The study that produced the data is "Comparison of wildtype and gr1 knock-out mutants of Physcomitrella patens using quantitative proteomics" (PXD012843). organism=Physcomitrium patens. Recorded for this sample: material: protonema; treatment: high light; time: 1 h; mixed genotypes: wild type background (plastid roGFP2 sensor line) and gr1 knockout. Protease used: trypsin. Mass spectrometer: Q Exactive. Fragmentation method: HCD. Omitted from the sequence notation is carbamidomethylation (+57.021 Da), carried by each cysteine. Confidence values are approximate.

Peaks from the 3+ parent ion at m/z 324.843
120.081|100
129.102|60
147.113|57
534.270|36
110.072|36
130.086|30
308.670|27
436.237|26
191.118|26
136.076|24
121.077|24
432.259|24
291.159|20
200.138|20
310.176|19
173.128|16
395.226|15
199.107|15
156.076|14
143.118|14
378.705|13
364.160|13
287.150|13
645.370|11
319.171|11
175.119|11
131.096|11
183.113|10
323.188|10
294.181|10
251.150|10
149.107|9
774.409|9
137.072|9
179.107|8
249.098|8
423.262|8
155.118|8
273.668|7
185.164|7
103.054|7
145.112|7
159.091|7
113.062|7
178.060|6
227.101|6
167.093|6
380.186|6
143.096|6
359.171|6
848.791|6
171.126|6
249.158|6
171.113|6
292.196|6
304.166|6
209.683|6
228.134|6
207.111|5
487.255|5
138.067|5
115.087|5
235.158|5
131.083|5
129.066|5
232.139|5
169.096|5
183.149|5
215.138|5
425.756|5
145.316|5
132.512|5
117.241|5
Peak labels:
110.072,imm(H)
120.081,imm(F)
129.102,y1-18
130.086,y1-17
147.113,y1
171.113,a2
199.107,b2
291.159,y7^3
294.181,y2
323.188,y5^2
364.160,internal PEH
378.705,y6-18^2
395.226,y3
436.237,y7^2
645.370,y5
774.409,y6
Putative peptide: TPEHLTFK, almost certain
PTMs: none | Elemental formula: C45H69N11O13 | Calculated monoisotopic mass: 971.5076 Da | Explained intensity: 44% | Backbone bonds with an ion: 6 of 7 | Protein: Uncharacterized protein (LOC112293626, A0A2K1J972) | Position in protein: 390-397 | Neutral mass: 971.507 Da | Order not fixed by the main ion series: H4-L5